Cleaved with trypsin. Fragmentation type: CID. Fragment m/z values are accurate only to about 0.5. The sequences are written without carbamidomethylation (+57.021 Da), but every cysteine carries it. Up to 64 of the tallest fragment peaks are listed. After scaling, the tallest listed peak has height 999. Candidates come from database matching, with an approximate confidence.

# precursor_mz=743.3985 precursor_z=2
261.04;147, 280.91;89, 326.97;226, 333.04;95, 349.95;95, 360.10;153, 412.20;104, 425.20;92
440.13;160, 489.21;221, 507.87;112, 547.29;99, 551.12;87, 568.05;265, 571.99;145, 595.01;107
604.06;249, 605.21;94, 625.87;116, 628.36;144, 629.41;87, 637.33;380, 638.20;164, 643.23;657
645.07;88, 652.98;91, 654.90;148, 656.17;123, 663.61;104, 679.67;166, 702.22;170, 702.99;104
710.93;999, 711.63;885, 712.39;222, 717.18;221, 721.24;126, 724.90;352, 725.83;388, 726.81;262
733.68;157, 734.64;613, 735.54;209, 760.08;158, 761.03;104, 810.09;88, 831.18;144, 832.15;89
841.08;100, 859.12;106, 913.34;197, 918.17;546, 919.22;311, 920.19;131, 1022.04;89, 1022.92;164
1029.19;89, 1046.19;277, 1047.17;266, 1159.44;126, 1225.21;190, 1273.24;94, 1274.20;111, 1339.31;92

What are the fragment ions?
* 261.04 = y2+
* 326.97 = b3+
* 360.10 = y3+
* 412.20 = a4+
* 440.13 = b4+
* 489.21 = y4+
* 551.12 = b5-NH3+
* 568.05 = b5+
* 604.06 = y5+
* 605.21 = y5+ isotope
* 637.33 = y11++
* 717.18 = y6+
* 734.64 = parent-H2O++
* 831.18 = y7+
* 832.15 = y7+ isotope
* 918.17 = y8+
* 919.22 = y8+ isotope
* 1046.19 = y9+
* 1159.44 = y10+
* 1225.21 = b11+
* 1273.24 = y11+
* 1339.31 = b12+

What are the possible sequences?
LVNLQSNLDEVNK (confidence 99%)

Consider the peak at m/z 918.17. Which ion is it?
Assignment for m/z 918.17: y8+, i.e. the last 8 residues (SNLDEVNK), charge 1+.